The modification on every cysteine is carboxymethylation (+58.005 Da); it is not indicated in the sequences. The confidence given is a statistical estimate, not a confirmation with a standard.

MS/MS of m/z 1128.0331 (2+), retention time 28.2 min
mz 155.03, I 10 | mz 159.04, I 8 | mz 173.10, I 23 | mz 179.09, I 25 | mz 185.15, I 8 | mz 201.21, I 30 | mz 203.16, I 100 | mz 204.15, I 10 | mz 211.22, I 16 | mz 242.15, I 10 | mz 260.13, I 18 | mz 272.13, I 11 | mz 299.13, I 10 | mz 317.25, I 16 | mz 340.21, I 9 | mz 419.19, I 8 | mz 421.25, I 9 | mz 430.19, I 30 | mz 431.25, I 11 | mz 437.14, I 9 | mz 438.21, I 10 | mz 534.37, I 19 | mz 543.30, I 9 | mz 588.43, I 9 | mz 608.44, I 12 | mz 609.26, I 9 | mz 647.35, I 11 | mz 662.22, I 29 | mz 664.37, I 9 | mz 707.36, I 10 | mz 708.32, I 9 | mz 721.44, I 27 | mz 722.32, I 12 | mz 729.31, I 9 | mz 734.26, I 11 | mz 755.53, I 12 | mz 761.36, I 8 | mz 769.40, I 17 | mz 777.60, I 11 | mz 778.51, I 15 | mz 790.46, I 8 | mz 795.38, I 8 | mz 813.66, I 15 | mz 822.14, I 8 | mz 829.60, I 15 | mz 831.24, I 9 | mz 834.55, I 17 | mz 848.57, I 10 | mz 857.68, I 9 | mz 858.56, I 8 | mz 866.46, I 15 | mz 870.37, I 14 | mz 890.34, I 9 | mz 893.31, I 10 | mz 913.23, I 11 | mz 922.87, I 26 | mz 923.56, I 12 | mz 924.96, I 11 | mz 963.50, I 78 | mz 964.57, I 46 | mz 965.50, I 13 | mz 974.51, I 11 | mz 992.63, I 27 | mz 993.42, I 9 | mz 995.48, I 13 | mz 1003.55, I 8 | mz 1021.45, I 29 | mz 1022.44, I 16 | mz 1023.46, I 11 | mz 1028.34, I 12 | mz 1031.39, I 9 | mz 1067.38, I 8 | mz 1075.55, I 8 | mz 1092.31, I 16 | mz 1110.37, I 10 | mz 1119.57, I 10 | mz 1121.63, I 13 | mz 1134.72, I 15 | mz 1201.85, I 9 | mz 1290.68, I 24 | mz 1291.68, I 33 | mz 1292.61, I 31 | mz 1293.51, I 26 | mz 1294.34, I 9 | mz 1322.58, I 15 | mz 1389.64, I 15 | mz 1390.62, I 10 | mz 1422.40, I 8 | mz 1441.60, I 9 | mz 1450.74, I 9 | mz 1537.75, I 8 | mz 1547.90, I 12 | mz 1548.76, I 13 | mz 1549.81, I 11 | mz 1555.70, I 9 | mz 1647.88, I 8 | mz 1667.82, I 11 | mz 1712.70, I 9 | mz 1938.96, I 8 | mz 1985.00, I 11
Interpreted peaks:
203.16,y2
260.13,y3
317.25,y4
430.19,y5
543.30,y6
769.40,y8
866.46,y9
963.50,y10
1322.58,y13
1450.74,y14
1537.75,y15
992.63,y19++
201.21,b2
272.13,b3
1389.64,b13
1712.70,b16
1938.96,b18
185.15,y2-H2O
242.15,y3-H2O
299.13,y4-H2O
438.21,b5-H2O
173.10,a2
1555.70,a15
431.25,y5 iso1
964.57,y10 iso1
1390.62,b13 iso1
Rank 1: TVAPSTCSKPTCPPPELLGGPS [firm, 99%]
Modifications: only the fixed ones
Elemental formula: C96H155N23O35S2
Theoretical neutral mass: 2254.0497 Da
Mass error: +0.8 ppm
Termini: one end was not made by the enzyme
Order not fixed by the main ion series: T1-V2, P4-C7, P10-C12, P15-E16, P21-S22

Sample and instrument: Peptides were produced with trypsin as the protease. Recorded with HCD fragmentation (instrument: Orbitrap Fusion Lumos). The fragment scans are low resolution (about ±0.5 m/z).